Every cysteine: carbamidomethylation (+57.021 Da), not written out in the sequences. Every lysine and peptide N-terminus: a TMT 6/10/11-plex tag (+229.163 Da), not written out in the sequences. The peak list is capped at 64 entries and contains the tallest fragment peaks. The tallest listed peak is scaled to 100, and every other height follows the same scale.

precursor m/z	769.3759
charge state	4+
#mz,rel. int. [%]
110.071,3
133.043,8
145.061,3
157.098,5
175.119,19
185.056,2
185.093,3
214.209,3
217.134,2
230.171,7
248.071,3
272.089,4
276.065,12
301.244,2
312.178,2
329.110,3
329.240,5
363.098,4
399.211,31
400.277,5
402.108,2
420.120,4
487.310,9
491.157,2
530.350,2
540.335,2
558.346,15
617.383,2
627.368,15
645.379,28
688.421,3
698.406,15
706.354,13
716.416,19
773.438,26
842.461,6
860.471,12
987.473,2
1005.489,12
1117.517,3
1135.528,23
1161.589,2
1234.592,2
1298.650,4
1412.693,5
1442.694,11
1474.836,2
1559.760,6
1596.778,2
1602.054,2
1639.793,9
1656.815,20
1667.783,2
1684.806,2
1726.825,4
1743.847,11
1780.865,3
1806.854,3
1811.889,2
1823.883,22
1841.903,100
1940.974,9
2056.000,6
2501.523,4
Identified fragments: {"imm. H": 110.071, "imm. C(cam)": 133.043, "int. GS": 145.061, "int. PS-CO": 157.098, "y(1)": 175.119, "int. PS": 185.093, "cleaved tag": 230.171, "int. SC": 248.071, "int. CD": 276.065, "a(1)": 301.244, "y(2)": 312.178, "b(1)": 329.240, "int. SCD": 363.098, "y(3)": 399.211, "b(2)": 400.277, "int. GSCD": 420.120, "b(3)": 487.310, "a(4)": 530.350, "b(4)-H2O": 540.335, "b(4)": 558.346, "a(5)": 617.383, "b(5)-H2O": 627.368, "b(5)": 645.379, "a(6)": 688.421, "b(6)-H2O": 698.406, "b(6)": 716.416, "b(7)": 773.438, "b(8)-H2O": 842.461, "b(8)": 860.471, "y(9)-H2O": 987.473, "y(9)": 1005.489, "b(10)-H2O": 1117.517, "b(10)": 1135.528, "y(10)": 1161.589, "b(11)": 1234.592, "y(11)": 1298.650, "y(12)": 1412.693, "y(13)": 1559.760, "y(14)-NH3": 1639.793, "y(14)": 1656.815, "y(15)-NH3": 1726.825, "y(15)": 1743.847, "y(16)-NH3": 1823.883}
Candidate: VASASAGSCDVPSPFNHRPGSHLDSHR
Chance of being right: 0.99
Mods: only the fixed ones | Theoretical neutral mass: 3073.4740 Da | Mass error: +0.2 ppm | Intensity explained: 69% | Backbone bonds with an ion: 20 of 26 | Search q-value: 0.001 | Source protein: Drebrin (DBN1, Q16643) | Organism: Homo sapiens | Order taken from the database: C9-D10, P19-D24

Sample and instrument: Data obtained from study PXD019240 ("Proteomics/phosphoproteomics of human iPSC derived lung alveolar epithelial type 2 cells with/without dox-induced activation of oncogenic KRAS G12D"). Organism of origin: Homo sapiens. Experimental condition: strain: iPSC line with NKX2-1 GFP and SFTPC tdTomato reporters; material: iPSC-derived alveolar epithelial type 2 cells; genotype: doxycycline-inducible KRAS G12D in AAVS1; extract: whole proteome; tmt mix: doxycycline vs vehicle. Cleaved with trypsin. Source instrument: Q Exactive HF-X. Charge deconvolution was applied to those fragments whose charge was readable.